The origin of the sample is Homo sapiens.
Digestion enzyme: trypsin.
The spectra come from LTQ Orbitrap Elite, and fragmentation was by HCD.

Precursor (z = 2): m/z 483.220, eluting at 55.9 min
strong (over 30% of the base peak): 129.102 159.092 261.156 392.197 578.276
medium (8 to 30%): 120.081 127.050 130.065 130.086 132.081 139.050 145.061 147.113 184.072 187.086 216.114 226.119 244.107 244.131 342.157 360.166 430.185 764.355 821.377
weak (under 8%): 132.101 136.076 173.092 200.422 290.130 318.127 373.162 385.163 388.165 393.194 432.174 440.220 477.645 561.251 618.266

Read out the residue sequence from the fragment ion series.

The 2+ precursor ion, m/z 483.220, has neutral mass 964.425 Da.

Reading the y ions from the C-terminus, with water plus a proton (19.018) as the start:
y1 147.113: +128.095 = K
y2 261.156: +114.043 = N
y3 392.197: +131.041 = M
y4 578.276: +186.079 = W
y5 764.355: +186.079 = W
y6 821.377: +57.022 = G
Remainder from the last y ion to MH+: 144.06 = a gap that fits G + S (order open)

The b ladder begins at 1.007 (a proton) and is read from the N-terminus:
b2 145.061: +144.054 = a gap that fits G + S (order open)
b4 388.165: +243.104 = a gap that fits D + K, or D + Q, or E + N, or G + W (order open)

So far the sequence reads [144.054 Da]GWWMNK, with masses in place of the unread parts.

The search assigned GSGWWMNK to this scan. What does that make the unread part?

144.054: GS, 144.053 by calculation
Total: 964.423 Da calculated, 964.425 Da from the precursor.

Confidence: 99%
Fragment annotation: y1 (147.113), y2 (261.156), y3 (392.197), y4 (578.276), y5 (764.355), y6 (821.377), b2 (145.061), b4 (388.165), y1-H2O (129.102), y1-NH3 (130.086), y2-NH3 (244.131), y4-NH3 (561.251), b2-H2O (127.050), b3-H2O (184.072), a4 (360.166), int. GW-CO (216.114), int. GW (244.107), int. WM-CO (290.130), int. WM (318.127), int. GWW (430.185), int. WMN (432.174), Imm-W (159.092)